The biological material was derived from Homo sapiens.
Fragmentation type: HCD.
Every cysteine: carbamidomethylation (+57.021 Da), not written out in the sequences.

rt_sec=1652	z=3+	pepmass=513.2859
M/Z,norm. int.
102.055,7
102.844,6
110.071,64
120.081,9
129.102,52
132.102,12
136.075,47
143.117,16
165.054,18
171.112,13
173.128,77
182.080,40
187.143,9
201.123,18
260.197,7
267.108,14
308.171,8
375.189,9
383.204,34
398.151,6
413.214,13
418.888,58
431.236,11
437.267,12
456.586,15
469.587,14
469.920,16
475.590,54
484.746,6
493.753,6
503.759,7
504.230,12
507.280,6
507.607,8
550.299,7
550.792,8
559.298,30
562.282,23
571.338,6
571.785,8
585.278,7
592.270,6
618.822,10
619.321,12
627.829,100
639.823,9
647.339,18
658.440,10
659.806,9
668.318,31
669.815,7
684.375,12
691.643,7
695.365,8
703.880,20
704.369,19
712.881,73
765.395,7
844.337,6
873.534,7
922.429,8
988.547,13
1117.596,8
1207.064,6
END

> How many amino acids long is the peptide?
A total of 13 residues.

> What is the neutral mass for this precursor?
A neutral mass of 1536.836 Da follows from (m/z − 1.00728) × 3.

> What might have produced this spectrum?
LGIHEDSQNRKKL
How sure: secure

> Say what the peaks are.
102.06 is immonium E | 110.07 is immonium H | 132.10 is y1 | 143.12 is a2 | 171.11 is b2 | 260.20 is y2 | 267.11 is internal HE | 308.17 is internal GIH | 418.89 is y10+++ | 437.27 is y7++ | 456.59 is y11+++ | 475.59 is y12+++ | 507.28 is precursor-H2O+++ | 507.61 is precursor-NH3+++ | 550.30 is b5 | 550.79 is y9-NH3++ | 559.30 is y9++ | 618.82 is y10-H2O++ | 619.32 is y10-NH3++ | 627.83 is y10++ | 639.82 is b11++ | 658.44 is y5 | 684.38 is y11++ | 695.37 is b12-NH3++ | 703.88 is b12++ | 704.37 is y12-NH3++ | 712.88 is y12++ | 873.53 is y7 | 988.55 is y8 | 1117.60 is y9